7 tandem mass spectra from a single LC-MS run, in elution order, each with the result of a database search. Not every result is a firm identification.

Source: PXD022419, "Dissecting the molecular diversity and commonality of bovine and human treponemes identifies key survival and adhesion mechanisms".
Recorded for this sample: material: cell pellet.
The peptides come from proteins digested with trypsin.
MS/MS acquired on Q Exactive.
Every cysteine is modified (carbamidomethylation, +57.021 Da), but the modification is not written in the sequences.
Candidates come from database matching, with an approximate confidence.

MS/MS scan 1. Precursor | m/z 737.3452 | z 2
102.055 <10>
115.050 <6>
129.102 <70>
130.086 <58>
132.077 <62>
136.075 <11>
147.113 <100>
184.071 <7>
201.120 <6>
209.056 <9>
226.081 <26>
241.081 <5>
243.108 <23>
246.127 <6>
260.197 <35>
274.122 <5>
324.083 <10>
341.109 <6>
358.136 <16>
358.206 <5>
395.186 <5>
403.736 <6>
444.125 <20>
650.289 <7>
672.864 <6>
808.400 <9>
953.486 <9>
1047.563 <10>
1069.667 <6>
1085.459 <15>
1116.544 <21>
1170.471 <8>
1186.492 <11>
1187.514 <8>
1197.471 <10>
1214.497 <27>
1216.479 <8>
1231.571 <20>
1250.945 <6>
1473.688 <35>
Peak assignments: [(147.11, "y1 +K"), (260.20, "y2 +I"), (953.49, "y8"), (1116.54, "y9 +Y"), (1231.57, "y10 +D"), (243.11, "b2 +NQ"), (358.14, "b3 +D"), (1085.46, "b9"), (1214.50, "b10 +E"), (129.10, "y1-H2O"), (130.09, "y1-NH3"), (226.08, "b2-NH3"), (341.11, "b3-NH3"), (1197.47, "b10-NH3"), (1186.49, "a10"), (1473.69, "parent"), (102.06, "imm E"), (136.08, "imm Y")]
What it could be: {"NQDYGKVEEEIK, carrying a sodium ion in place of a proton (+21.982 Da) at an undetermined site": "90%"}

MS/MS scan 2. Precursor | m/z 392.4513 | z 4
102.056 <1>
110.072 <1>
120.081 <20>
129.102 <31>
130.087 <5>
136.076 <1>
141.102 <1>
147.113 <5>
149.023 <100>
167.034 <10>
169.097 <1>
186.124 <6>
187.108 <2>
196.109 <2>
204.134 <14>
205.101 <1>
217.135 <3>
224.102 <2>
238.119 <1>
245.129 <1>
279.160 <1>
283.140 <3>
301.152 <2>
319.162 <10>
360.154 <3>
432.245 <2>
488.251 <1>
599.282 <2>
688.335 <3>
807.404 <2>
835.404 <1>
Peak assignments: [(147.11, "y1 +K"), (204.13, "y2 +G"), (319.16, "y3 +N(+0.98)"), (432.25, "y4 +I"), (301.15, "b3 +DGK"), (129.10, "y1-H2O"), (130.09, "y1-NH3"), (186.12, "y2-H2O"), (187.11, "y2-NH3"), (283.14, "b3-H2O"), (360.15, "int PFD"), (488.25, "int KPFD"), (688.34, "int PFDKEA"), (102.06, "imm E"), (120.08, "imm F")]
What it could be: {"DGKPFDKEAFIN(+0.98)GK": "90%"}

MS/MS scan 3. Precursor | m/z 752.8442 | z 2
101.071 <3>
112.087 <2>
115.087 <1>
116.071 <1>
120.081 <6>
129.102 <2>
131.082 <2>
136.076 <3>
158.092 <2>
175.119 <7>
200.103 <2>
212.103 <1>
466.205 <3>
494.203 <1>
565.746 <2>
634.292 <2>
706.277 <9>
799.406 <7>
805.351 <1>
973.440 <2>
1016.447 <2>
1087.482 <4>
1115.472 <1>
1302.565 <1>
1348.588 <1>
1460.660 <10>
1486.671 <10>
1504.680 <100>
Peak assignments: [(175.12, "y1 +R"), (799.41, "y6"), (706.28, "b7"), (805.35, "b8 +V"), (1115.47, "b10 +YF"), (158.09, "y1-NH3"), (1016.45, "y8-NH3"), (565.75, "y9-NH3²⁺"), (212.10, "b3-H2O"), (131.08, "a2"), (1087.48, "a10"), (1504.68, "parent"), (101.07, "imm Q"), (112.09, "imm R-NH3"), (120.08, "imm F"), (136.08, "imm Y")]
What it could be: {"GTAQNPDVYFQSR, carrying a sodium ion in place of a proton (+21.982 Da) at an undetermined site": "40%"}

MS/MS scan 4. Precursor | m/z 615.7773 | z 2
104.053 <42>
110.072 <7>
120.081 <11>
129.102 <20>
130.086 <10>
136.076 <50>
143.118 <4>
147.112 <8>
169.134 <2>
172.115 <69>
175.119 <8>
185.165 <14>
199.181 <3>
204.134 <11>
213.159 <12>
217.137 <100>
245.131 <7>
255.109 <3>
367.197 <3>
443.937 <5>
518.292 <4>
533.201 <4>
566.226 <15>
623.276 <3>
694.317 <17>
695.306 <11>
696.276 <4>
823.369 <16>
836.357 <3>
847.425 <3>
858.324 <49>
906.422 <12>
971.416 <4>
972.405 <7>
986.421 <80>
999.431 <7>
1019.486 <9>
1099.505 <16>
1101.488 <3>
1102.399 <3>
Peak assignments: none made
What it could be: unknown

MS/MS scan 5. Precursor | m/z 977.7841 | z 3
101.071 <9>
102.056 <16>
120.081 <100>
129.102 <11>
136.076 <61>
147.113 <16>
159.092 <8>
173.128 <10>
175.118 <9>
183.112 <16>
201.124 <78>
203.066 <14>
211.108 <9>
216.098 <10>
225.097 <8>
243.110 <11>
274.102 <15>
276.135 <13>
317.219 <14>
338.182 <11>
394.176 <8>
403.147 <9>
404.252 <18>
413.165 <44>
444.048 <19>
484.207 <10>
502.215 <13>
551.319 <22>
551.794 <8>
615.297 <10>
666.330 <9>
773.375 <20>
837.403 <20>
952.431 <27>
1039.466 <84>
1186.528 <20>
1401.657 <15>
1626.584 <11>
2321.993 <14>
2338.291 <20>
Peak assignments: [(147.11, "y1 +K"), (317.22, "y3 +GL"), (404.25, "y4 +S"), (551.32, "y5 +F"), (837.40, "y8 +GND"), (1039.47, "y10 +SN(+0.98)"), (1186.53, "y11 +F"), (1401.66, "y25²⁺"), (502.22, "b5"), (615.30, "b6 +I"), (952.43, "b9 +YSS"), (129.10, "y1-H2O"), (211.11, "b2-H2O"), (413.17, "b4-H2O"), (484.21, "b5-H2O"), (102.06, "a1"), (201.12, "a2"), (203.07, "int SD"), (216.10, "int SQ"), (243.11, "int QN"), (274.10, "int SDA"), (276.14, "int FQ"), (101.07, "imm Q"), (120.08, "imm F"), (136.08, "imm Y")]
What it could be: {"EVSDAIYSSQYFQNLFSN(+0.98)GNDFSGLK": "90%"}

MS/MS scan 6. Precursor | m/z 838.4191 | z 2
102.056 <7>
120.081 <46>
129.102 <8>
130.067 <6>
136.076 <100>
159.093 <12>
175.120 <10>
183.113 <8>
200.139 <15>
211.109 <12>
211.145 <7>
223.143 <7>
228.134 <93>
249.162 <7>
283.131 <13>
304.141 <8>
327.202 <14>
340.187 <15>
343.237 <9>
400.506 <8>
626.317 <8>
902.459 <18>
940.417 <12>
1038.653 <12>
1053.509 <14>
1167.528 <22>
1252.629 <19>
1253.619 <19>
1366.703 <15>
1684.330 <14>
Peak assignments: [(283.13, "y2 +YT"), (228.13, "b2 +IN"), (327.20, "b3 +V"), (940.42, "b9"), (1053.51, "b10 +I"), (1167.53, "b11 +N"), (102.06, "y1-H2O"), (211.11, "b2-NH3"), (200.14, "a2"), (120.08, "imm F"), (136.08, "imm Y")]
What it could be: {"INVFNADGSINLLYT plus a sodium ion in place of a proton (+21.982 Da), site not determined": "40%"}

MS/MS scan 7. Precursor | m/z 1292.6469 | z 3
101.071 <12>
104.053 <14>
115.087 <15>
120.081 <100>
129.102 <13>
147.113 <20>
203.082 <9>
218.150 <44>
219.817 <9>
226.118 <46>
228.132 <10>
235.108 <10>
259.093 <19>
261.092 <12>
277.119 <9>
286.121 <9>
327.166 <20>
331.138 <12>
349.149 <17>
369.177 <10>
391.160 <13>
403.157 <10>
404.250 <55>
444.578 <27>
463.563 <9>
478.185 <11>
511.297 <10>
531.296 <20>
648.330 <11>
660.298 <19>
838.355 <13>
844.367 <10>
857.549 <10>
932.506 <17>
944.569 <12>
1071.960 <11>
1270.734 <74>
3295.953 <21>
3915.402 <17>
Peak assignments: [(147.11, "y1 +K"), (218.15, "y2 +A"), (404.25, "y4 +SV"), (857.55, "y9"), (944.57, "y10 +S"), (1270.73, "y13 +PQT"), (349.15, "b3 +NSF"), (478.19, "b4 +E"), (129.10, "y1-H2O"), (331.14, "b3-H2O"), (660.30, "b6-H2O"), (203.08, "int AM"), (226.12, "int PQ"), (228.13, "int IN"), (235.11, "int SF"), (259.09, "int EE"), (261.09, "int ME"), (277.12, "int FE"), (327.17, "int PQT"), (391.16, "int DFQ"), (101.07, "imm Q"), (104.05, "imm M"), (120.08, "imm F")]
What it could be: {"NSFESLVDFQINDFAMEEILFDPQTSGGLLISVAK with an M+1 precursor": "60%"}